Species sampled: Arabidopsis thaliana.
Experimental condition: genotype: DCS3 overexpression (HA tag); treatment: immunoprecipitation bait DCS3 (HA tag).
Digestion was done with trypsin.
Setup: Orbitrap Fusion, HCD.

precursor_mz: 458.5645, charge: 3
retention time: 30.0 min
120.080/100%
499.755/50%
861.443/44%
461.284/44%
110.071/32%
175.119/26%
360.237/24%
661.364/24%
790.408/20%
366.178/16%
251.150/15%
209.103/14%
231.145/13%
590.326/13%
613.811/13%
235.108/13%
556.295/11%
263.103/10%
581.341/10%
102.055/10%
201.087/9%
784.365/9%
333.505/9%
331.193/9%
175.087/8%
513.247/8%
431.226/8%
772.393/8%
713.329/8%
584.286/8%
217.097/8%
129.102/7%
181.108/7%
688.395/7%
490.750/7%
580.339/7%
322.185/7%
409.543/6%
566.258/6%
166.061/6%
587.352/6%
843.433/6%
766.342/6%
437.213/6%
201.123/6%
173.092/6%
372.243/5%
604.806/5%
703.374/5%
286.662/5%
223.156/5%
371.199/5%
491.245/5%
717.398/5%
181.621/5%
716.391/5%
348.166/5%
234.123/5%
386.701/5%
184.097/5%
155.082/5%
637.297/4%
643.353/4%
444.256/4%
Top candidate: FDLHAEAETGKR
Confidence: confident
Alternative assignments: nothing close
Mods: none | Monoisotopic mass: 1372.6735 Da | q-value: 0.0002
Explained peaks: 120.08 imm. F, 499.76 y9++, 861.44 y8, 461.28 y4, 110.07 imm. H, 175.12 y1, 360.24 y3, 661.36 y6, 790.41 y7, 366.18 int(DLH), 251.15 int(LH), 209.10 int(HA), 231.15 y4++, 590.33 y5, 613.81 y11++, 235.11 a2, 556.30 y10++, 263.10 b2, 102.06 imm. E, 201.09 int(AE), 784.37 b7, 333.51 y9+++, 513.25 b4, 431.23 y8++, 772.39 y7-H2O, 713.33 b6, 584.29 b5, 181.11 int(HA-CO), 490.75 y9-H2O++, 322.19 int(LHA), 409.54 y11+++, 843.43 y8-H2O, 437.21 int(DLHA), 173.09 int(AE-CO), 604.81 y11-H2O++, 286.66 y5-H2O++, 223.16 int(LH-CO), 371.20 y10+++, 491.25 y9-NH3++, 348.17 b6-H2O++, 386.70 y7-H2O++, 643.35 y6-H2O, 444.26 y4-NH3